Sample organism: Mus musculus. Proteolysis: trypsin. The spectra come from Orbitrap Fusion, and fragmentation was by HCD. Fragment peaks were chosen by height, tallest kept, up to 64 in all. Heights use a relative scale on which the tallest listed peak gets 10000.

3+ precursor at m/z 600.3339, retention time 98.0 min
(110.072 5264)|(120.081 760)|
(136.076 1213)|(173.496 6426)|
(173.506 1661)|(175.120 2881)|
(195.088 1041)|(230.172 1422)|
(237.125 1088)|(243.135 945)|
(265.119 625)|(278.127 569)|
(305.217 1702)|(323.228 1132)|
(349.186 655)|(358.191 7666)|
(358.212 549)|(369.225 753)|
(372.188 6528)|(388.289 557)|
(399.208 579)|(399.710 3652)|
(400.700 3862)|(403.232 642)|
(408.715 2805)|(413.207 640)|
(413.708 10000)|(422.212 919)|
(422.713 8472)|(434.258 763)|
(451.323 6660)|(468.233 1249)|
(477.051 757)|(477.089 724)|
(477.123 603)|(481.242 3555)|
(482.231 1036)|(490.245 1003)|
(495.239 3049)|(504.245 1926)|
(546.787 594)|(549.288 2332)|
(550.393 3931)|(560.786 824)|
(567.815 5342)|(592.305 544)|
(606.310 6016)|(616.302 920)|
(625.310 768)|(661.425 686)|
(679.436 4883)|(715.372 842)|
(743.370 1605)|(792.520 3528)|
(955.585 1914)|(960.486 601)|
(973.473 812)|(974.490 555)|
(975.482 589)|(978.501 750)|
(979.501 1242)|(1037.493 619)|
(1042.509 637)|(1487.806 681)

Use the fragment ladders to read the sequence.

Precursor record: m/z 600.3339 | charge 3+ | neutral mass 1797.980 Da.

y series (read from the C-terminus; start 19.018, water plus a proton):
y1 451.323: +432.305 = K(+304.21)
y2 550.393: +99.070 = V
y3 679.436: +129.043 = E
y4 792.520: +113.084 = L/I
y5 955.585: +163.065 = Y
From: last y ion; to: whole peptide (MH+); difference: 843.40 = a gap, left open

b series, read from the N-terminus, starting from a proton (1.007):
b1 434.258: +433.251 = E with the terminal +304.21
b2 549.288: +115.030 = D
b3 606.310: +57.022 = G
b4 743.370: +137.060 = H

The complement of y 955.585 lies 101.04 from b 743.370: T

The peptide assignment is (+304.21)-EDGHTYIEVK(+304.21), for which the calculated mass is 1797.976 Da. Note that the steps do not separate L from I.

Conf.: secure
What each peak is:
b5-H2O(2+): 413.708
b5(2+): 422.713
y1: 451.323
b4(2+): 372.188
b3: 606.310
imm H: 110.072
y3: 679.436
y2: 550.393
y4: 792.520
b6-H2O(2+): 495.239
b2: 549.288
b6(2+): 504.245
y5: 955.585
intact tag: 305.217
b4: 743.370
imm Y: 136.076
internal TY-CO: 237.125
internal GH: 195.088
internal IE: 243.135
b8-H2O(2+): 616.302
a4: 715.372
b7(2+): 560.786
b8(2+): 625.310
b1: 434.258
y3-H2O: 661.425
internal TY: 265.119